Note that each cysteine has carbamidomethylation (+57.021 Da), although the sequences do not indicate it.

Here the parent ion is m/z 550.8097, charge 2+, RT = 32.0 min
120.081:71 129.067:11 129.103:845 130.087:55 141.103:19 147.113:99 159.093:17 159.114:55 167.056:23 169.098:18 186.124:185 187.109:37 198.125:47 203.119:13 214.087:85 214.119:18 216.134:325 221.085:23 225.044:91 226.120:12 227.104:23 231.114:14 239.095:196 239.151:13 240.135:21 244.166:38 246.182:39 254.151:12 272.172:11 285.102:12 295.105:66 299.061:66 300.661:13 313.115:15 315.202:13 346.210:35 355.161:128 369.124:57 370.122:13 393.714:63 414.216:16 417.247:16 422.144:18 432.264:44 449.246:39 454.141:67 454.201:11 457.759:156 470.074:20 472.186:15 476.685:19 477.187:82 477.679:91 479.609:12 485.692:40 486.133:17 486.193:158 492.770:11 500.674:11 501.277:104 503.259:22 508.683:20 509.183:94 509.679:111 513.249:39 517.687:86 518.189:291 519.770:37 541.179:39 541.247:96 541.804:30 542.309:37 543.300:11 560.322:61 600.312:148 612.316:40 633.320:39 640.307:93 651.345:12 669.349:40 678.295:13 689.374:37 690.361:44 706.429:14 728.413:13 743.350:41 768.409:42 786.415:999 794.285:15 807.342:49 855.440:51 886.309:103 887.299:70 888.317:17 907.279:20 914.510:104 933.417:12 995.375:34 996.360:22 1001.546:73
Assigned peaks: y6 786.415; y1-H2O 129.103; y7(2+) 457.759; int. PEQ 355.161; y7 914.510; y8(2+) 501.277; y1 147.113; int. PEQW 541.247; int. PEQWV 640.307; y8 1001.546; y6(2+) 393.714; y4 560.322; a2 159.114; y1-NH3 130.087; b7 855.440; y3 432.264; y6-H2O 768.409; b6 669.349; y7-NH3(2+) 449.246; y2 246.182; y5 689.374; b2 187.109; y4-H2O 542.309; p-H2O(2+) 541.804; b2-H2O 169.098; imm W 159.093; int. QWV 414.216; b3 315.202; b6-H2O 651.345; y4-NH3 543.300; y8-NH3(2+) 492.770
Best match: VSKPEQWVK, probability 0.99
PTMs: none; Theoretical neutral mass: 1099.6026 Da; Intensity explained: 49%; Bonds covered: 8 of 8; Residues the ladder does not order: none

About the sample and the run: The sample under study is from Homo sapiens. Which fragmentation method? HCD.